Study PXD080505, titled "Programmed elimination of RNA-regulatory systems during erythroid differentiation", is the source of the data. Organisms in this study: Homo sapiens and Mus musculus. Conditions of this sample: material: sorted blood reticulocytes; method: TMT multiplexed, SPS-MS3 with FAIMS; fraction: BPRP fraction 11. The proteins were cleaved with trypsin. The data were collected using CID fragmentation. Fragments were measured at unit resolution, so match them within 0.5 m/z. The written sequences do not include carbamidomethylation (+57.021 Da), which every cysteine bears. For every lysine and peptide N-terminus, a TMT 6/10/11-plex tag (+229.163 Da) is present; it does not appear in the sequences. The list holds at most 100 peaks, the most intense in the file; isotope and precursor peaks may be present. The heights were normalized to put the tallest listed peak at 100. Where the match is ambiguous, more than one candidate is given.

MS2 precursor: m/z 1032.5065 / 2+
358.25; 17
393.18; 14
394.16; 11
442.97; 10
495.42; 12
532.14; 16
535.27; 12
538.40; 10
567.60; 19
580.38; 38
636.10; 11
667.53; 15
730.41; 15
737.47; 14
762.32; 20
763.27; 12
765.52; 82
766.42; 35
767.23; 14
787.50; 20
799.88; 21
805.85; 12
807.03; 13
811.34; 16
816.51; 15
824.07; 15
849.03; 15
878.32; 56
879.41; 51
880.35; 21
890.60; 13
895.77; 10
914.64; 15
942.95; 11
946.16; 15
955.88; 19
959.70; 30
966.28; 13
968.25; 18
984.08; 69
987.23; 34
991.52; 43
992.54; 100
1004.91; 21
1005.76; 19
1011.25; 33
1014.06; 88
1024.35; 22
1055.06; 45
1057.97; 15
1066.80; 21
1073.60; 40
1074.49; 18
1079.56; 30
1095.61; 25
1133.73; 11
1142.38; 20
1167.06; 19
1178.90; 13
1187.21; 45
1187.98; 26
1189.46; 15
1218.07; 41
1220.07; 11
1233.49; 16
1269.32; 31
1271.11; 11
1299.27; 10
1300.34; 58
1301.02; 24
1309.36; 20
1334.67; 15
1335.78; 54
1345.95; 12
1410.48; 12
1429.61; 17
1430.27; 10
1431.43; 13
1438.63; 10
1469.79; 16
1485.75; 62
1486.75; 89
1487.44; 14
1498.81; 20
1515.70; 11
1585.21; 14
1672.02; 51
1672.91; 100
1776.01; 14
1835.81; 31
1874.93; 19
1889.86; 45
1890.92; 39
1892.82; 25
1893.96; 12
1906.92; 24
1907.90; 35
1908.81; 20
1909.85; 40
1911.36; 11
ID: YWGEIISQQYNYDR, firm, 99%
PTMs: only the fixed ones; Calculated mass: 2062.9951 Da; Precursor error: +1.6 ppm; Explained intensity: 20%; From protein: Insulin-degrading enzyme (Ide, Q9JHR7); Location: 907-920; Order not shown by the fragments: G3-E4, S7-Q9, Y10-D13
What each peak is: 730.41: y5, 1073.60: y8 +SQQ, 1485.75: y12, 1672.02: y13 +W, 393.18: b1 +Y, 765.52: b4 +WGE, 878.32: b5 +I, 991.52: b6 +I, 1334.67: b9 +SQQ, 1889.86: b13, 737.47: a4, 766.42: b4 isotope, 1074.49: y8 isotope, 1890.92: b13 isotope